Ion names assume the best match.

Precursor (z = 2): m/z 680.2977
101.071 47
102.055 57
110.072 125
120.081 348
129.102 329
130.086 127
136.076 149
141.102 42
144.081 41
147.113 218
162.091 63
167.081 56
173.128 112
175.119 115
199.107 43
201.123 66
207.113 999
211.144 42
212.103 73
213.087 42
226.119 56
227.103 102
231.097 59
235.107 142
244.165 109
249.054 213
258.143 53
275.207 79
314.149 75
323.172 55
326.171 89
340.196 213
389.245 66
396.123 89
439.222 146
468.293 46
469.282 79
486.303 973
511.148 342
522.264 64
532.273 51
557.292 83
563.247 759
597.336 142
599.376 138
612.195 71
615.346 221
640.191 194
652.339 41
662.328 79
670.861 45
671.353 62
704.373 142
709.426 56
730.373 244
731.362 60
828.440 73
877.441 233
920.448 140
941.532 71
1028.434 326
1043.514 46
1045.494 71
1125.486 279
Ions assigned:
m/z 102.06: imm E
m/z 120.08: imm F
m/z 129.10: y1-H2O
m/z 130.09: y1-NH3
m/z 147.11: y1
m/z 199.11: internal EP-CO
m/z 207.11: a2
m/z 212.10: internal PN
m/z 227.10: internal EP
m/z 235.11: b2
m/z 249.05: internal PC(+47.98)
m/z 275.21: y2
m/z 314.15: b3-H2O
m/z 340.20: internal PNK
m/z 396.12: internal FPC(+47.98)
m/z 439.22: y7 2+
m/z 468.29: y4-H2O
m/z 486.30: y4
m/z 511.15: internal PC(+47.98)FD
m/z 563.25: y9 2+
m/z 597.34: y5-H2O
m/z 615.35: y5
m/z 640.19: internal PC(+47.98)FDE
m/z 730.37: y6
m/z 877.44: y7
m/z 1028.43: y8
m/z 1125.49: y9
Ranking:
#1 SFPC(+47.98)FDEPNKK [90%]
Modifications: trioxidation on C4
Monoisotopic mass: 1358.5813 Da
Error: -0.3 ppm
Matched intensity: 72%
Cleavages seen: 8 of 10
Source protein: Glutamyl aminopeptidase (Enpep, P16406)
Position in protein: 222-232
Organism: Mus musculus

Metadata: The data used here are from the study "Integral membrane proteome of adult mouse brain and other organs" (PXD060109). This one is from Mus musculus. Sample details: genotype: wild type; material: kidney; extract: integral membrane fraction (carbonate-extracted); time: adult. Protease: trypsin.